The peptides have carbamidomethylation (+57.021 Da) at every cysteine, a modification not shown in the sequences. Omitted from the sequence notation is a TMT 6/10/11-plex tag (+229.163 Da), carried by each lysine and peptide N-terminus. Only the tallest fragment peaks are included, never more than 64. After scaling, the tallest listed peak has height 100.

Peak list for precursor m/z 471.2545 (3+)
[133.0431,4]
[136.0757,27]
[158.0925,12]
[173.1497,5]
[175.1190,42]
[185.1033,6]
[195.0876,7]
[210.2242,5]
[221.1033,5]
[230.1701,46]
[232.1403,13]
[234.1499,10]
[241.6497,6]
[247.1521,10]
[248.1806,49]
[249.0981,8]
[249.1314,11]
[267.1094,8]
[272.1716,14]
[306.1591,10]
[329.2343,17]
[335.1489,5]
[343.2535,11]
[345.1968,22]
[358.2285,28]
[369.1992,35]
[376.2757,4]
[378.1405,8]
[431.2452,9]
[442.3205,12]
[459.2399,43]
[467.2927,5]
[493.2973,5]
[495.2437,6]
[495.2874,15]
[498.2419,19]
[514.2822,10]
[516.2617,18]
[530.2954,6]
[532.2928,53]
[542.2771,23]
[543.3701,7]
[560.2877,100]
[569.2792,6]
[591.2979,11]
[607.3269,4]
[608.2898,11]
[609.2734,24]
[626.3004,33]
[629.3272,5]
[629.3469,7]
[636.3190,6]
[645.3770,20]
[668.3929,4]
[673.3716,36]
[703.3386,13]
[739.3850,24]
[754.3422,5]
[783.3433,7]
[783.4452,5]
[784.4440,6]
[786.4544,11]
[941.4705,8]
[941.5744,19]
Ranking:
#1 DNTLIQEHGR (prob. 0.99)
Modifications: only the fixed ones | Formula: C56[13C]4H99N18[15N]O20 | Share of listed intensity explained: 59% | Bond coverage: 9 of 9 | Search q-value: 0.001 | Precursor neutral mass: 1410.742 Da | Order taken from the database: none
Assignments: 175.1190 [y1], 232.1403 [y2], 369.1992 [y3], 185.1033 [y3++], 498.2419 [y4], 626.3004 [y5], 739.3850 [y6], 345.1968 [b1], 459.2399 [b2], 560.2877 [b3], 673.3716 [b4], 786.4544 [b5], 158.0925 [y1-NH3], 608.2898 [y5-H2O], 609.2734 [y5-NH3], 542.2771 [b3-H2O], 431.2452 [a2], 532.2928 [a3], 645.3770 [a4], 195.0876 [int(HG)], 249.0981 [int(EH-H2O)], 267.1094 [int(EH)], 230.1701 [cleaved tag]

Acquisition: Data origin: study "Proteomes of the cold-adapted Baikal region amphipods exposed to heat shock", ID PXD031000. For digestion, trypsin was used. Mass spectrometer: Q Exactive. Fragment peaks have been charge-reduced to 1+ wherever their charge could be determined.